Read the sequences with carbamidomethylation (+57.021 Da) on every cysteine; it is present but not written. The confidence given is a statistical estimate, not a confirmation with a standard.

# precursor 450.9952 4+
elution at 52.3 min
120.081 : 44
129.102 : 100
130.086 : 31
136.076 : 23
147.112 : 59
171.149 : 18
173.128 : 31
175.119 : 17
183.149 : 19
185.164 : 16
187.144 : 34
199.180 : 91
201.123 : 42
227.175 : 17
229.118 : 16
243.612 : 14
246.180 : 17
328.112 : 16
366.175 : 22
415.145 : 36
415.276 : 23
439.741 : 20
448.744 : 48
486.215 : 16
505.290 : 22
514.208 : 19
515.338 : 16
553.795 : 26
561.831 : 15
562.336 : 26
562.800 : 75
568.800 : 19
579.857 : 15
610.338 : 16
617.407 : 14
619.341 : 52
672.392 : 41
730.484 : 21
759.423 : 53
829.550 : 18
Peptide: SPDDVEESIVLDKVKK, confident, 99%
Molecular formula: C78H133N19O29
Share of listed intensity explained: 32%
Bond coverage: 8 of 15
Protein: Coactosin-like protein (DBNL, A0A2B4S299)
Residues: 119-134
Organism: Stylophora pistillata
Precursor neutral mass: 1799.952 Da
Residues the ladder does not order: S1-D4, S8-I9, D12-K15
Marked peaks: 129.102 (y1-H2O), 130.086 (y1-NH3), 147.112 (y1), 328.112 (PDD internal), 415.145 (b4), 415.276 (y7^2+), 486.215 (a5), 514.208 (b5), 515.338 (y9^2+), 579.857 (y10^2+), 617.407 (y5), 730.484 (y6), 829.550 (y7)

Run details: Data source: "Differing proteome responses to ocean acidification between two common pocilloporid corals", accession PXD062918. The sample originates from Stylophora pistillata. Tissue lysed in 5% SDS buffer with grinding and sonication, reduced (DTT), alkylated (IAA), ethanol-precipitated, digested with trypsin, C18 SPE desalted; label-free LC-MS/MS on Q Exactive HF (P. damicornis) and Orbitrap Fusion Lumos. Recorded for this sample: material: whole body tissue; treatment: seawater pCO2 ~940 ppm; time: 62 days; medium: seawater at 28 C; method: Q Exactive HF, label-free. The enzyme used for digestion was trypsin. MS2 fragmentation method: HCD.